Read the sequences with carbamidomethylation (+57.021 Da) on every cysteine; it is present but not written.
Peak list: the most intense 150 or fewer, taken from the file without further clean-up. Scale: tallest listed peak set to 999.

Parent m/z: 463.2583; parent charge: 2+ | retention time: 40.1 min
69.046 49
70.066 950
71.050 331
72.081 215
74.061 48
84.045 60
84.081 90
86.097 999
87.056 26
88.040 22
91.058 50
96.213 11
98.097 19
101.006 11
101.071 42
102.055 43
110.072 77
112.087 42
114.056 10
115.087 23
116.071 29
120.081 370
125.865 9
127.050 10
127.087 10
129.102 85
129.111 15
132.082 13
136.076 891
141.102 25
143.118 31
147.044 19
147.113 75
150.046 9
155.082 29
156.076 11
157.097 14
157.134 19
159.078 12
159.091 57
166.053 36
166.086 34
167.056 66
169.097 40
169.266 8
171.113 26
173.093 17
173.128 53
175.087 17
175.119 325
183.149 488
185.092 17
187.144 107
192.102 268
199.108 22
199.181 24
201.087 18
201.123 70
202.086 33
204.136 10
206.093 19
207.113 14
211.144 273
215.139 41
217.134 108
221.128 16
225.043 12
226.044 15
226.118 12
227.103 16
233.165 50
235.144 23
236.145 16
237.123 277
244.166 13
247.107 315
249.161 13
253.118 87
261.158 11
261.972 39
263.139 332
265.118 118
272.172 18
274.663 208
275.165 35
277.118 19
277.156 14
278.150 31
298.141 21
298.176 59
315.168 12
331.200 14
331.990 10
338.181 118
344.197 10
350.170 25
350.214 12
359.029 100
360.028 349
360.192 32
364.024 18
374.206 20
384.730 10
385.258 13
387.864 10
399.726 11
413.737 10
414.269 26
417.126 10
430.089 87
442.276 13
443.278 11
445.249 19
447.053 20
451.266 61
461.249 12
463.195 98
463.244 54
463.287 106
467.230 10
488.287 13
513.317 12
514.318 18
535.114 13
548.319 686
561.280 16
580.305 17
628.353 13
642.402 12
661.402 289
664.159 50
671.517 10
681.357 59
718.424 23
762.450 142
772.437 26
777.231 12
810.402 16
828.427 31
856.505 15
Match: YTLPLYR (90%)
Error: -5.2 ppm
Explained intensity: 56%
Bond coverage: 6 of 6
Protein: Aminopeptidase B (RNPEP, A0A8C0LWF7)
Residues: 603-609
Measured neutral mass: 924.502 Da
Order taken from the database: none
Ion assignments:
175.119	y1+
338.181	y2+
451.266	y3+
548.319	y4+
274.663	y4++
661.402	y5+
762.450	y6+
265.118	b2+
247.107	b2-H2O+
360.192	b3-H2O+
237.123	a2+
183.149	int. LP-CO
187.144	int. TL-CO
211.144	int. LP
215.139	int. TL
249.161	int. LY-CO
277.156	int. LY
374.206	int. PLY
70.066	Imm-P
74.061	Imm-T
86.097	Imm-L/I
112.087	Imm-R-NH3
136.076	Imm-Y
275.165	y4++ 13C

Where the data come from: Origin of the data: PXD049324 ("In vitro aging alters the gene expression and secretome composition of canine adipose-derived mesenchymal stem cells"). The analysed material came from Canis lupus familiaris. Recorded for this sample: strain: adipose-derived mesenchymal stem cells; material: secretome (conditioned culture medium); health: healthy donor; medium: serum-free DMEM low glucose, 48 h; extract: TCA/deoxycholate protein precipitation, trypsin digest. Digest: trypsin. The spectra were recorded on Q Exactive Plus.